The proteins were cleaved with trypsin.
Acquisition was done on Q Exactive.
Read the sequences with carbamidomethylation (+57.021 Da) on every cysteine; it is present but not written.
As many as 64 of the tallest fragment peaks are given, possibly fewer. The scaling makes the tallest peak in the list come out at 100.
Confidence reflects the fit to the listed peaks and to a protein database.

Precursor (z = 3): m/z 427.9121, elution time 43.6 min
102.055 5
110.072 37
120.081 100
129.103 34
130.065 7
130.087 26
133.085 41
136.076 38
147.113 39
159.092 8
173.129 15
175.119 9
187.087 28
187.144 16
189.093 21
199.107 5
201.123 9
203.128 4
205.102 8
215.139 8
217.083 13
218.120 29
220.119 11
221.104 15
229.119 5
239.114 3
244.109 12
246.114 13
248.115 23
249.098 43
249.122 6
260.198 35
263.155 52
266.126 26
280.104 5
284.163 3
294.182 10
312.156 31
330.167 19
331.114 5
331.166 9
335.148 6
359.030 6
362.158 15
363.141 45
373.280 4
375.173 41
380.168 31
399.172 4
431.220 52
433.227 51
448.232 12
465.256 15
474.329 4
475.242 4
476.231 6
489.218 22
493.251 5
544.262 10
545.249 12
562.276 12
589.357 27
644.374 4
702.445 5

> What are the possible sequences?
QHNISIDTILK (99%)

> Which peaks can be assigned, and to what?
363.141 (b3-NH3), 249.098 (b2-NH3), 147.113 (y1), 110.072 (imm H), 260.198 (y2), 129.103 (y1-H2O), 380.168 (b3), 312.156 (int(IDT-H2O)), 589.357 (y5), 130.087 (y1-NH3), 266.126 (b2), 248.115 (b2-H2O), 330.167 (int(IDT)), 187.144 (y3^2), 465.256 (a4), 362.158 (b3-H2O), 562.276 (b5-H2O), 476.231 (b4-NH3), 493.251 (b4), 702.445 (y6), 474.329 (y4), 373.280 (y3), 475.242 (b4-H2O)

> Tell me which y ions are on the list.
y1, y2, y3, y4, y5 and y6.

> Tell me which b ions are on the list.
b2, b3 and b4.

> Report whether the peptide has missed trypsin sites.
No.

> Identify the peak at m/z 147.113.
m/z 147.113: y1, the last residue (K), charge 1+.